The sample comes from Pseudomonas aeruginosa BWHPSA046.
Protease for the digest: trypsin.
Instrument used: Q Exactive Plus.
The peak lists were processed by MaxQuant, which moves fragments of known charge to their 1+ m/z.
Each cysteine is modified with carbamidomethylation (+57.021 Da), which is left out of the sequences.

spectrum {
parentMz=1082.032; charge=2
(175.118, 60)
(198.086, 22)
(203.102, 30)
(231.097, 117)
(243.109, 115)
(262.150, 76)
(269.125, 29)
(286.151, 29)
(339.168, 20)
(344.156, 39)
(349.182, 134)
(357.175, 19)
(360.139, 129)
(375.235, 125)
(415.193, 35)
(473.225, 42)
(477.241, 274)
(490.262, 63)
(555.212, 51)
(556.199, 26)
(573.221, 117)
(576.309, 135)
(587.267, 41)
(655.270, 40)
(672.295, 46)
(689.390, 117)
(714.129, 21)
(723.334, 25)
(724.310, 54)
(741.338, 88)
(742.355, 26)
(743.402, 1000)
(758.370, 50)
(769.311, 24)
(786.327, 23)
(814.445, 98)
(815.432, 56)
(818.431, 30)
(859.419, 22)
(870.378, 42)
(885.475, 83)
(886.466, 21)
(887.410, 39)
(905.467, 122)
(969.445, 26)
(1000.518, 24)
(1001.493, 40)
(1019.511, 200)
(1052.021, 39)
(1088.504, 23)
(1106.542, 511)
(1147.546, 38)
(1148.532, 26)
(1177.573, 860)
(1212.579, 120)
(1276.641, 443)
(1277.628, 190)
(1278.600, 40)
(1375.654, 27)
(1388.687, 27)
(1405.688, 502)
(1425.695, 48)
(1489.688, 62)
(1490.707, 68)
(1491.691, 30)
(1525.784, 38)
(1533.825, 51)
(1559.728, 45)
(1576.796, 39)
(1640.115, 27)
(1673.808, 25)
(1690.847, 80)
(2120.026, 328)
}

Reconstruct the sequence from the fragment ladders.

A precursor at m/z 1082.032 with charge 2+ means a neutral mass of 2162.049 Da.

y ladder as read from the C-terminus, with water plus a proton (19.018) as the base:
y1 175.118: +156.100 = R
y2 262.150: +87.032 = S
y3 349.182: +87.032 = S
y4 477.241: +128.059 = Q
y5 576.309: +99.068 = V
y6 689.390: +113.081 = L/I
y7 818.431: +129.041 = E
y8 905.467: +87.036 = S
y9 1019.511: +114.044 = N
y10 1106.542: +87.031 = S
y11 1177.573: +71.031 = A
y12 1276.641: +99.068 = V
y13 1405.688: +129.047 = E
y14 1576.796: +171.108 = K(+43.01)
y15 1690.847: +114.051 = N
Intact peptide (MH+) less the final y ion: 472.21 = unidentified residues

b-ion ladder, read starting at the N-terminus, from a single proton (1.007):
b2 231.097: +230.090 = possibly E + T, or M + V
b3 360.139: +129.042 = E
b4 473.225: +113.086 = L/I
b5 587.267: +114.042 = N
b6 758.370: +171.103 = K(+43.01)
b7 887.410: +129.040 = E

That gives <230.090>ELNK[+43.0058]EVASNSELVQSSR; these steps do not settle the rest. L = Leu or Ile.

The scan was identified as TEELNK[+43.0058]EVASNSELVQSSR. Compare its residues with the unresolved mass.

TE accounts for the 230.090 gap (calc. 230.090).
Whole peptide: calculated 2162.045 Da, measured 2162.049.

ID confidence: high, 90%
Assigned peaks:
| m/z | ion |
|---|---|
| 175.118 | y1 |
| 203.102 | a2 |
| 231.097 | b2 |
| 262.150 | y2 |
| 286.151 | int(NK[+43.0058]) |
| 339.168 | int(ELN-H2O) |
| 349.182 | y3 |
| 357.175 | int(ELN) |
| 360.139 | b3 |
| 415.193 | int(NK[+43.0058]E) |
| 473.225 | b4 |
| 477.241 | y4 |
| 576.309 | y5 |
| 587.267 | b5 |
| 689.390 | y6 |
| 741.338 | b6-NH3 |
| 758.370 | b6 |
| 818.431 | y7 |
| 859.419 | a7 |
| 870.378 | b7-NH3 |
| 887.410 | b7 |
| 905.467 | y8 |
| 969.445 | b8-NH3 |
| 1001.493 | y9-H2O |
| 1019.511 | y9 |
| 1106.542 | y10 |
| 1177.573 | y11 |
| 1276.641 | y12 |
| 1405.688 | y13 |
| 1576.796 | y14 |
| 1673.808 | y15-NH3 |
| 1690.847 | y15 |